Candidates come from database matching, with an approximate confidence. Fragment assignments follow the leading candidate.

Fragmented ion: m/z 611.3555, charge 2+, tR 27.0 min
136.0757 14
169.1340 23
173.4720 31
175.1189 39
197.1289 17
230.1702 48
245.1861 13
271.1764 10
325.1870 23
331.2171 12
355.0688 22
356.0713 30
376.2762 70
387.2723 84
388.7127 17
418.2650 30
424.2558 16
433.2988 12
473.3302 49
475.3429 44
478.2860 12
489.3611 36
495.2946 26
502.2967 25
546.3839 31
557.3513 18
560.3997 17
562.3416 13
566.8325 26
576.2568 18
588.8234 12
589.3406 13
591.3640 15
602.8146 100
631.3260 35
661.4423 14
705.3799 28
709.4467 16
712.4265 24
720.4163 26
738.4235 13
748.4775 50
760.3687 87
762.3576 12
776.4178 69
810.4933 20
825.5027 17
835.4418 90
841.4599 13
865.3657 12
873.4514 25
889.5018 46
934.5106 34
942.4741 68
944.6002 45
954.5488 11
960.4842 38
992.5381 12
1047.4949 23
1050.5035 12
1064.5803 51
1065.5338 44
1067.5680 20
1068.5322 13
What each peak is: 175.1189: y1 | 230.1702: cleaved tag | 271.1764: y2-NH3 | 331.2171: b1 | 387.2723: y3 | 478.2860: b2 | 502.2967: y4 | 591.3640: b3 | 720.4163: b4 | 835.4418: b5 | 934.5106: b6
Match: [+229.1629]-TFLEN[+0.9840]VIR
Estimated confidence: 99%
Not ruled out: nothing close
PTMs: a TMT 6/10/11-plex tag on the N-terminus and deamidation on N5
Mass error: -0.3 ppm
Bond coverage: 7 of 7
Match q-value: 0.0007
Neutral mass: 1220.696 Da

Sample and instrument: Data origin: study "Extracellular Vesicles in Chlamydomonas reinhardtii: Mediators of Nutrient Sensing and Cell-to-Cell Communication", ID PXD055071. Species: Chlamydomonas reinhardtii. enzyme=trypsin. Spectra from Orbitrap Fusion, fragmentation method HCD.